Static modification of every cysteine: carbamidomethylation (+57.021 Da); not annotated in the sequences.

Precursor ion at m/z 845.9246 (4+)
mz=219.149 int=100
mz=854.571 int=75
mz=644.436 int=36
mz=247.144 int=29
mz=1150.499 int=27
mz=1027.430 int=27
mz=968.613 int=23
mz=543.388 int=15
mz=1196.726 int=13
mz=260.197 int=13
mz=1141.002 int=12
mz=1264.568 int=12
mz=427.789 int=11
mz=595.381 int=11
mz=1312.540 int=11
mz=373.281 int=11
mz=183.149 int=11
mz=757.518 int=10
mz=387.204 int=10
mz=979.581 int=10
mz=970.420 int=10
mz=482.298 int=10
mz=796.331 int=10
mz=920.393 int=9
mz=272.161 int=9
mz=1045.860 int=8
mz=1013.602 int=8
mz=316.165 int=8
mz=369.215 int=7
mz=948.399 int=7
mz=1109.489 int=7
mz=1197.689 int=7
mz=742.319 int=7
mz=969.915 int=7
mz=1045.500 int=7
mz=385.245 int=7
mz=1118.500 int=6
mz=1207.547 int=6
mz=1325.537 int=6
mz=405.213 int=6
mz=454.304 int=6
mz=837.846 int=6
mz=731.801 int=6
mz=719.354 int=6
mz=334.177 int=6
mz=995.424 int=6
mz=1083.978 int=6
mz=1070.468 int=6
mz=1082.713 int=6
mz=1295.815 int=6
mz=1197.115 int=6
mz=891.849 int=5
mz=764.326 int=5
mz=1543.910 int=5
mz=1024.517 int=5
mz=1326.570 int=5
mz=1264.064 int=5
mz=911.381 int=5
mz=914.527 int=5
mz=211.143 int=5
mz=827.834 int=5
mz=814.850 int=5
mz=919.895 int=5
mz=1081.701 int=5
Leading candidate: FVSAIEGM[Oxidation]HPNQEDHETFVDINPLTGIILK
Confidence: firm, 99%
Protein match: Lysosome membrane protein 2 (SCARB2, Q14108)
Residues: 349-378
Order taken from the database: F1-V2, I5-H9, P10-E16, F18-V19, G26-I27, L29-K30
Assigned peaks:
- int. PL-28, 183.149
- int. PL, 211.143
- a2, 219.149
- b2, 247.144
- y2, 260.197
- int. SAI, 272.161
- b3-18, 316.165
- b3, 334.177
- int. PLTG, 369.215
- y3, 373.281
- int. LTGI, 385.245
- b4-18, 387.204
- b4, 405.213
- y8^2, 427.789
- int. PLTGI, 482.298
- y5, 543.388
- int. PLTGII, 595.381
- y6, 644.436
- y7, 757.518
- y8, 854.571
- y9, 968.613
- b17^2, 969.915
- b17^2 13C, 970.420
- y10, 1081.701
- y10 13C, 1082.713
- b19-18^2, 1083.978
- b20^2, 1150.499
- y11, 1196.726
- y21^2, 1197.115
- b22^2, 1264.064
- b22^2 13C, 1264.568
- y14, 1543.910

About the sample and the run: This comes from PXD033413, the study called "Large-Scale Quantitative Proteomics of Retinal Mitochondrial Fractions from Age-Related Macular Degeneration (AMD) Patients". Organism(s): Homo sapiens. RPE pellets freeze/thawed, differential centrifugation to organelle-enriched fraction; surfactant cocktail extraction, precipitation, on-pellet tryptic digestion; nano-LC (65 cm C18, 180 min) Orbitrap Fusion Lumos DDA, HCD, 240k MS1 (IonStar label-free). Sample details: material: retinal pigment epithelium, organelle-enriched fraction; clinical group: early AMD (Minnesota Grading System stage 2). The proteins were cleaved with trypsin. Data were collected on Orbitrap Fusion Lumos.